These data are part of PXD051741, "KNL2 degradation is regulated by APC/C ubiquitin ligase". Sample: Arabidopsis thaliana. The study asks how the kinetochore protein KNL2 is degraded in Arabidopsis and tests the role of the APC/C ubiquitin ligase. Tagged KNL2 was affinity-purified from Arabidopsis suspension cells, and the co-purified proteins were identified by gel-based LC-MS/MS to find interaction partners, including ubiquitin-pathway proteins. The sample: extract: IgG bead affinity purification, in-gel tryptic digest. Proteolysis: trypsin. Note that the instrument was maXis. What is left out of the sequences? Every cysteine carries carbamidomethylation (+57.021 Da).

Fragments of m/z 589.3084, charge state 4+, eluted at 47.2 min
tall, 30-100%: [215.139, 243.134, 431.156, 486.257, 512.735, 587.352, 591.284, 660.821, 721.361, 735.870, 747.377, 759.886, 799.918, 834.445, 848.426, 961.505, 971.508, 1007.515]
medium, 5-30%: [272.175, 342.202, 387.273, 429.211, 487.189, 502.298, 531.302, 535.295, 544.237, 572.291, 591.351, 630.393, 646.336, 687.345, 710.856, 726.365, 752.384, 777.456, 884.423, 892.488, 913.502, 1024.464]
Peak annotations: 387.273 (y3) | 502.298 (y4) | 630.393 (y5) | 777.456 (y6) | 892.488 (y7) | 1007.515 (y8) | 687.345 (y12(2+)) | 735.870 (y13(2+)) | 799.918 (y14(2+)) | 752.384 (y19(3+)) | 429.211 (internal-EWL) | 431.156 (internal-DEW) | 544.237 (internal-DEWL)
First choice: VDEWLLKPSAAHDDFKDVLR
Chance of being right: 0.99
Molecular formula: C107H164N28O32 | Precursor error: -0.9 ppm | Bonds covered: 10 of 19 | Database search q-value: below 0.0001